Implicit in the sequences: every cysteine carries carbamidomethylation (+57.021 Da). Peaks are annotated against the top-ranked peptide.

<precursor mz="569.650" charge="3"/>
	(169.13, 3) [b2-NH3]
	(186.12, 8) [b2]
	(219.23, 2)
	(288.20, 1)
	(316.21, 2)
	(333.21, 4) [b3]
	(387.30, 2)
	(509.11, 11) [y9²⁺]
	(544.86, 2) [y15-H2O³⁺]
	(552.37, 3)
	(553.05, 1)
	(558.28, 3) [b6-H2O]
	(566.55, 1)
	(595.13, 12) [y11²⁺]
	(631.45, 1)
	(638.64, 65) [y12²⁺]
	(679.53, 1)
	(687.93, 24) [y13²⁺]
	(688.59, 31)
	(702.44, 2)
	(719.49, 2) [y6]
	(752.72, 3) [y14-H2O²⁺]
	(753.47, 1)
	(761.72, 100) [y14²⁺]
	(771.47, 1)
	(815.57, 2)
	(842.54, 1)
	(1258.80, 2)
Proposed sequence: GQFVSGDALLALFGRR, good, 90%
Elemental formula: C77H123N23O21
Calculated mass: 1705.9264 Da
Matched intensity: 81%
Backbone bonds with an ion: 6 of 15
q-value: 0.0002
Precursor neutral mass: 1705.928 Da
Order not fixed by the main ion series: G1-Q2, G6-D7, A8-L10, A11-R16

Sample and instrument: Recorded for this sample: run type: fraction series; organism: Candidatus Nanohaloarchaeum antarcticus with Halorubrum lacusprofundi (enrichment co-culture); material: cells (whole cell protein extract); extract: SDS-PAGE gel slice, in-gel trypsin digest; fraction: gel slice 52-95 kDa. The digesting enzyme was trypsin. These spectra were measured on Orbitrap Fusion Lumos. Fragment masses are of low resolution, good to about 0.5 m/z.